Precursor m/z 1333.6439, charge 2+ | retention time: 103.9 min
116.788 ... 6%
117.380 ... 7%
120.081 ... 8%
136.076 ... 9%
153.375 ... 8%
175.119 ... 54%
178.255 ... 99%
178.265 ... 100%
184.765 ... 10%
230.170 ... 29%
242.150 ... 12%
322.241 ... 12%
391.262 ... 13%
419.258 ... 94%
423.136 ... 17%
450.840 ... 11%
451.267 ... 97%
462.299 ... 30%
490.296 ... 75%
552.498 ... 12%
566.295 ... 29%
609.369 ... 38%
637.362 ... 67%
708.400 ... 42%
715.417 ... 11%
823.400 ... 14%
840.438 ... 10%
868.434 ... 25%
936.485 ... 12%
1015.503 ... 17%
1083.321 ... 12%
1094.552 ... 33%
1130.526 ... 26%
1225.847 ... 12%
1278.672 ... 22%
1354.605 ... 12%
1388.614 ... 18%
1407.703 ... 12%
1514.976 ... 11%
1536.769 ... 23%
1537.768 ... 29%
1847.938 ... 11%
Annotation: 175.119 y1, 451.267 y3, 566.295 y4, 823.400 y6, 936.485 y7, 1094.552 y9, 1278.672 y11, 1407.703 y12, 1536.769 y13, 419.258 b1, 490.296 b2, 637.362 b3, 708.400 b4, 868.434 b5, 1015.503 b6, 1130.526 b7, 1388.614 b9, 391.262 a1, 462.299 a2, 609.369 a3, 840.438 a5, 242.150 IQ internal, 423.136 C(cam)FD internal, 120.081 immonium F, 136.076 immonium Y, 1537.768 y13 iso1
Peptide: (tmtpro)-NAFAC(cam)FDEEAIGTIQEDYLR
Chance of being right: 99%
Not ruled out: none close
Modifications: a TMTpro tag on the N-terminus and carbamidomethylation on C5 | Chemical formula: C111[13C]7H177N27[15N]2O39S | Calculated mass: 2665.2655 Da | Explained intensity: 70% | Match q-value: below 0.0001 | Measured neutral mass: 2665.273 Da

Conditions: The sample is from Mus musculus. The sample: material: heart. Protease: trypsin. The instrument was Orbitrap Fusion Lumos, and the fragmentation method was HCD.